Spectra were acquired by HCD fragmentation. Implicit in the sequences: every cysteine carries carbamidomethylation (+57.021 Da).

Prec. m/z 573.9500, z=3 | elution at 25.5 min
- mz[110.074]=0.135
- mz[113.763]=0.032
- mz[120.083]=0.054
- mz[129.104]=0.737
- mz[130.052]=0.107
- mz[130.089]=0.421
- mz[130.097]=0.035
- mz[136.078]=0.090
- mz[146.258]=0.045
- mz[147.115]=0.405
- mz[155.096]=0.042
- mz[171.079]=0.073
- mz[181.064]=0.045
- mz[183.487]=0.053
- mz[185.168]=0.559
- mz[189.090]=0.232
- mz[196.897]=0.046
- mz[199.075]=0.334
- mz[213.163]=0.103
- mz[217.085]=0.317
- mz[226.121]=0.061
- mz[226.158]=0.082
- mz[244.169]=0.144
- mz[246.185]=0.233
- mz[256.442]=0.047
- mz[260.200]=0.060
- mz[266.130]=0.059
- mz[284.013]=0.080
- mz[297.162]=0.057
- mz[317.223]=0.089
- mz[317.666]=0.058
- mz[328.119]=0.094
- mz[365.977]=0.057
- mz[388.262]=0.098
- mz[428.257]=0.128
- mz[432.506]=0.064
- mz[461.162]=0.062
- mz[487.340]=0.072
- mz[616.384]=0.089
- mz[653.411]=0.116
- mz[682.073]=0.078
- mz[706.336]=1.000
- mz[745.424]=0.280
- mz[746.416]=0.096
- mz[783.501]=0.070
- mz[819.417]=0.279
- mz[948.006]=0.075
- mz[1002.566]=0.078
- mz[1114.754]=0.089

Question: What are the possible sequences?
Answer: [Acetyl]-SSEEDKEKEEVAAVK
Conf.: near certain

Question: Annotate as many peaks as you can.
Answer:
  129.104 y1-H2O
  130.089 y1-NH3
  147.115 y1
  199.075 b2-H2O
  217.085 b2
  745.424 y7
  246.185 y2
  189.090 a2
  244.169 y5^2+
  428.257 y8-H2O^2+
  130.052 b1
  388.262 y4
  328.119 b3-H2O
  317.223 y3
  616.384 y6
  1002.566 y9
  461.162 int SEED

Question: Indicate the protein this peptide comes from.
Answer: Sperm surface protein Sp17 (SPA17, Q15506), residues 106 to 120.

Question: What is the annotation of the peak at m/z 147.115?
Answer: Peak at m/z 147.115, assigned y1: the last residue (K), charge 1+.

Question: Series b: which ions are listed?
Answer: b1 and b2.

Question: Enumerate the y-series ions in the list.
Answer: y1, y2, y3, y4, y5, y6, y7 and y9.